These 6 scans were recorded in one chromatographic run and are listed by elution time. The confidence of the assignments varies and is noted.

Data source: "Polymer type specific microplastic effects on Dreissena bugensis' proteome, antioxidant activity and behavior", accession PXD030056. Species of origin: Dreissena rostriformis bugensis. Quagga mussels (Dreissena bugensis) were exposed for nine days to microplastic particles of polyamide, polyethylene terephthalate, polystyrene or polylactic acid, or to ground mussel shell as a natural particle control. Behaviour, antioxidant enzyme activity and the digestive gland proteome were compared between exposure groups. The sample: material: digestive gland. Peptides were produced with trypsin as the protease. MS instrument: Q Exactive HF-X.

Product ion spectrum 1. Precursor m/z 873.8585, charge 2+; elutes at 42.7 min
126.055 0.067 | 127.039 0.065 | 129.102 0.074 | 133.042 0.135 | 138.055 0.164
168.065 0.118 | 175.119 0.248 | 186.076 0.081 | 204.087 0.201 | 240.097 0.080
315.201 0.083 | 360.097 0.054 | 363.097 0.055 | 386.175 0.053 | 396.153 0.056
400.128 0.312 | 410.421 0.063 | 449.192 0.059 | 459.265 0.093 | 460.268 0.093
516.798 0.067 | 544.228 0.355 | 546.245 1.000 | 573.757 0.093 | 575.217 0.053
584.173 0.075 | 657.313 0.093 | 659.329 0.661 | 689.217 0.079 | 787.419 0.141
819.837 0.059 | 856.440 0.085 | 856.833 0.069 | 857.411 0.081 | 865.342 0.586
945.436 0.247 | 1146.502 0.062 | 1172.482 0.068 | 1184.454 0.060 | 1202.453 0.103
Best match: RC[+57.0215]EEFQYNGC[+57.0215]GGNR (confidence 0.50) or none of these (confidence 0.50)
Observed mass: 1745.702 Da
Peak assignments:
- y1, 175.119
- y8++, 449.192
- y10, 1172.482
- b4, 575.217
- y4-NH3, 386.175
- precursor-NH3++, 865.342
- immonium C(cam), 133.042

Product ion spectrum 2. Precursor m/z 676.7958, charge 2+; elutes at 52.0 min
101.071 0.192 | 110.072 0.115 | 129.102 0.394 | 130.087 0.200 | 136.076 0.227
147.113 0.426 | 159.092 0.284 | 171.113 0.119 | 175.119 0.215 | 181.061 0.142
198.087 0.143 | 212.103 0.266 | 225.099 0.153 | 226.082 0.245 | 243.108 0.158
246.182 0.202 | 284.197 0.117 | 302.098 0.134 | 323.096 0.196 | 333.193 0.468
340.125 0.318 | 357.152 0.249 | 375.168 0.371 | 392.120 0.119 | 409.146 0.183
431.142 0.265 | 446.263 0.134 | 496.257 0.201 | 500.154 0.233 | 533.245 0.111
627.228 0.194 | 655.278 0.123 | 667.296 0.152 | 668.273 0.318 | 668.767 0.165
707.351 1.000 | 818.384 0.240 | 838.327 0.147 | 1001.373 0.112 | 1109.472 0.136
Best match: QNNC[+57.0215]QPNYWK with an M+1 precursor (confidence 0.99)
Chemical formula: C58H82N18O18S
Calculated monoisotopic mass: 1350.5775 Da
Backbone bonds with an ion: 6 of 9
Observed mass: 1351.577 Da (M+1 peak)
Peak assignments:
- y1, 147.113
- y2, 333.193
- y3, 496.257
- y5, 707.351
- y8, 1109.472
- b2, 243.108
- b3, 357.152
- y1-H2O, 129.102
- y1-NH3, 130.087
- y6-NH3, 818.384
- b2-H2O, 225.099
- b2-NH3, 226.082
- b3-NH3, 340.125
- b4-NH3, 500.154
- b5-H2O, 627.228
- b7-H2O, 838.327
- a1, 101.071
- precursor-H2O++, 667.296
- internal PN, 212.103
- internal PNY, 375.168
- immonium Y, 136.076
- immonium W, 159.092

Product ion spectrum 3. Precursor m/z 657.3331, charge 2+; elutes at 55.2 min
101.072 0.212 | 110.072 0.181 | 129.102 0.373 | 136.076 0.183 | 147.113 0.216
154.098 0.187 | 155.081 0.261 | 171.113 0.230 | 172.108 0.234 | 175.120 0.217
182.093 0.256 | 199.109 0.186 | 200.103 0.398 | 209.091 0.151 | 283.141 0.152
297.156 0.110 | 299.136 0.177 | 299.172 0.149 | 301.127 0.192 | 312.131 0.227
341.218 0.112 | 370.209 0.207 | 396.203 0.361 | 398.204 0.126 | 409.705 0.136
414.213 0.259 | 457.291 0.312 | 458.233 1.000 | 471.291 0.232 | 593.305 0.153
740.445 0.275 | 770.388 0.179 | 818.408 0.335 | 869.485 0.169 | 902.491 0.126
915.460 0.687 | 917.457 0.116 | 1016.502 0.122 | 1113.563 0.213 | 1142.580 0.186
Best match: QAPTPPTAAAMEK with an M+1 precursor (confidence 0.90)
Chemical formula: C56H93N15O19S
Calculated monoisotopic mass: 1311.6493 Da
Backbone bonds with an ion: 5 of 12
Protein match: Myosin motor domain-containing protein (DPMN_028557, A0A9D4LXH1)
Protein positions: 1150-1162
Observed mass: 1312.652 Da (M+1 peak)
Peak assignments:
- y1, 147.113
- y8, 818.408
- y8++, 409.705
- y9, 915.460
- y9++, 458.233
- y10, 1016.502
- y11, 1113.563
- b2, 200.103
- b3, 297.156
- b4, 398.204
- y1-H2O, 129.102
- b2-H2O, 182.093
- a1, 101.072
- a2, 172.108
- a4, 370.209
- internal PT-CO, 171.113
- internal PT, 199.109

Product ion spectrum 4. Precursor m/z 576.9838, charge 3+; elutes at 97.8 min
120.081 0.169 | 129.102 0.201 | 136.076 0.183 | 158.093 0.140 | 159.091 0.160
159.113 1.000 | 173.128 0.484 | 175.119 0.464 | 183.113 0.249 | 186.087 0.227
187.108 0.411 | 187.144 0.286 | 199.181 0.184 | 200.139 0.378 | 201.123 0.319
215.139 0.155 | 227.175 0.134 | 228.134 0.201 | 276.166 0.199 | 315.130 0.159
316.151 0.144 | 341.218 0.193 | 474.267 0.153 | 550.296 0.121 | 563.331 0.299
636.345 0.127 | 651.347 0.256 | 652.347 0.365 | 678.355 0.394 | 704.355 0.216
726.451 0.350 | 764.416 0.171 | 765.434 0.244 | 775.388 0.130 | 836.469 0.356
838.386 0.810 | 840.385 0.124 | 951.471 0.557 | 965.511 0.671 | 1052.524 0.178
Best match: NLILIEANAATEAGAQK with an M+2 precursor (confidence 0.85) or none of these (confidence 0.15)
Chemical formula: C74H127N21O26
Calculated monoisotopic mass: 1725.9261 Da
Backbone bonds with an ion: 5 of 16
Protein match: Uncharacterized protein (DPMN_173825, A0A9D4E5V6)
Protein positions: 56-72
Observed mass: 1727.930 Da (M+2 peak)
Peak assignments:
- y5, 474.267
- y7, 704.355
- y8, 775.388
- b2, 228.134
- b3, 341.218
- y1-H2O, 129.102
- a2, 200.139

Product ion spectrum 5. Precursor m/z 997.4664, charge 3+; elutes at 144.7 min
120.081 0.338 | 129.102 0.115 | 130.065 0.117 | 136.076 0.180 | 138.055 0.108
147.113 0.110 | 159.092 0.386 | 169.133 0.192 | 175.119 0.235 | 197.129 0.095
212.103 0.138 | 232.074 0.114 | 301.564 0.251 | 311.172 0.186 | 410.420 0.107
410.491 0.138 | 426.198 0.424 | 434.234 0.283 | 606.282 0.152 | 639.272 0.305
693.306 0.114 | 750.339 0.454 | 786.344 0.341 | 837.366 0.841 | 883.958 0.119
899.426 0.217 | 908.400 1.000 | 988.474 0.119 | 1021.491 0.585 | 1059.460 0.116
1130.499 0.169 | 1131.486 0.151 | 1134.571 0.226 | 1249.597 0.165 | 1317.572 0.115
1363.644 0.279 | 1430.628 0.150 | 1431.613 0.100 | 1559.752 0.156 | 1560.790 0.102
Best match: GHESEVFIC[+57.0215]AWNPVNDLLASGSGDSTAR with an M+1 precursor (confidence 0.98)
Chemical formula: C127H193N37O45S
Calculated monoisotopic mass: 2988.3672 Da
Backbone bonds with an ion: 17 of 27
Protein match: Uncharacterized protein (DPMN_141974, A0A9D4JLS3)
Protein positions: 125-152
Observed mass: 2989.377 Da (M+1 peak)
Peak assignments:
- y1, 175.119
- y4, 434.234
- y6, 606.282
- y7, 693.306
- y8, 750.339
- y9, 837.366
- y10, 908.400
- y11, 1021.491
- y12, 1134.571
- y13, 1249.597
- y14, 1363.644
- y16, 1559.752
- b6, 639.272
- b7, 786.344
- b8, 899.426
- b9, 1059.460
- b10, 1130.499
- b12, 1430.628
- internal PV-CO, 169.133
- internal PV, 197.129
- internal NP, 212.103
- internal C[+57.0215]A, 232.074
- internal NPV, 311.172
- internal PVND, 426.198
- immonium F, 120.081
- immonium W, 159.092

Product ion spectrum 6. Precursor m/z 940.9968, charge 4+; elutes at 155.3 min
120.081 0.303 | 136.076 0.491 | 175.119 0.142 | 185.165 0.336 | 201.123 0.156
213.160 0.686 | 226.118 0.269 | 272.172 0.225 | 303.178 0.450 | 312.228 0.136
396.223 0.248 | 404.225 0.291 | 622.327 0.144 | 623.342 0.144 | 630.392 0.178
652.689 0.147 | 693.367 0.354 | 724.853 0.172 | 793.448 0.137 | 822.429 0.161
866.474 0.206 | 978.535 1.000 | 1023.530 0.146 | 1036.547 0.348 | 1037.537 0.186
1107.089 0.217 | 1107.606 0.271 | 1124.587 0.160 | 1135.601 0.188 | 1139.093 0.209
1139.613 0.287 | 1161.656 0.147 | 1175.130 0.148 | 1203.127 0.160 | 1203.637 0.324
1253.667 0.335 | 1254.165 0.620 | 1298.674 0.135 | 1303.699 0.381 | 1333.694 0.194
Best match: KPLPTEPPYTC[+57.0215]YVGSLPQGIVQGDLELIFKDQR with an M+2 precursor (confidence 0.90)
Chemical formula: C171H268N42O51S
Calculated monoisotopic mass: 3757.9389 Da
Backbone bonds with an ion: 8 of 32
Protein match: Eukaryotic translation initiation factor 4H (DPMN_011118, A0A9D4MZY8)
Protein positions: 44-76
Observed mass: 3759.958 Da (M+2 peak)
Peak assignments:
- y1, 175.119
- y2, 303.178
- y5, 693.367
- y9, 1161.656
- y11, 1333.694
- y17++, 978.535
- y17+++, 652.689
- y20++, 1107.089
- b10, 1124.587
- internal LPQG, 396.223
- immonium F, 120.081
- immonium Y, 136.076